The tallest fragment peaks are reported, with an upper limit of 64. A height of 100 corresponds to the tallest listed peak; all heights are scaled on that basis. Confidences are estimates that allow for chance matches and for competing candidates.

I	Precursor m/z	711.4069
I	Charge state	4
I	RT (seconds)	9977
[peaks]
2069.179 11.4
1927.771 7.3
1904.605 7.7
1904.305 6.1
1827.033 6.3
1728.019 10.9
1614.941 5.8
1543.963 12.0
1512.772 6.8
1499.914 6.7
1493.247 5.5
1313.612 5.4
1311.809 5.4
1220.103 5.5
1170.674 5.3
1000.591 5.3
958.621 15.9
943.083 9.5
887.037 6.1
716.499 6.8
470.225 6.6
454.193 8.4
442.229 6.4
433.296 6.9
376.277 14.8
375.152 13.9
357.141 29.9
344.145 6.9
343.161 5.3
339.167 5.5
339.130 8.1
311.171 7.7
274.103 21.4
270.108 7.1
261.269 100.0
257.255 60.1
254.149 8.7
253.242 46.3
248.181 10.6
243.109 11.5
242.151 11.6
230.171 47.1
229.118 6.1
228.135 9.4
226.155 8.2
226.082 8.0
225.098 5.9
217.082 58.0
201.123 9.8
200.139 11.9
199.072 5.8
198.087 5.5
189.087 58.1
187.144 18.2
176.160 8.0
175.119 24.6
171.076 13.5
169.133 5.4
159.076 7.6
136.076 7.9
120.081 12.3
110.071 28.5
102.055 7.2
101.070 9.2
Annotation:
| m/z | ion |
|---|---|
| 101.070 | immonium Q |
| 102.055 | immonium E |
| 175.119 | y1+ |
| 189.087 | a2+ |
| 199.072 | b2-H2O+ |
| 217.082 | b2+ |
| 230.171 | cleaved tag |
| 274.103 | b3+ |
| 343.161 | internal-NLD |
| 344.145 | internal-DLD |
| 357.141 | b4-H2O+ |
| 375.152 | b4+ |
| 470.225 | b5-H2O+ |
| 716.499 | y4+ |
| 943.083 | y12++ |
| 958.621 | y6+ |
| 1000.591 | y13++ |
| 1543.963 | y9+ |
Leading candidate: SEGTIQNLDLDINNK(tmt)LEALK(tmt)R (0.90)
Modifications: a TMT 6/10/11-plex tag on K15 and a TMT 6/10/11-plex tag on K20
Elemental formula: C117[13C]8H214N32[15N]2O40
Monoisotopic mass: 2841.5966 Da
Cleavages seen: 9 of 20
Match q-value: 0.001
Precursor neutral mass: 2841.598 Da
Stretches of unproven order: S1-E2, I5-L8, L10-I12, N13-K15, L16-E17, A18-K20

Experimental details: organism=Mytilus galloprovincialis. Enzymatic digestion was performed using trypsin. The spectra were recorded on LTQ Orbitrap Elite.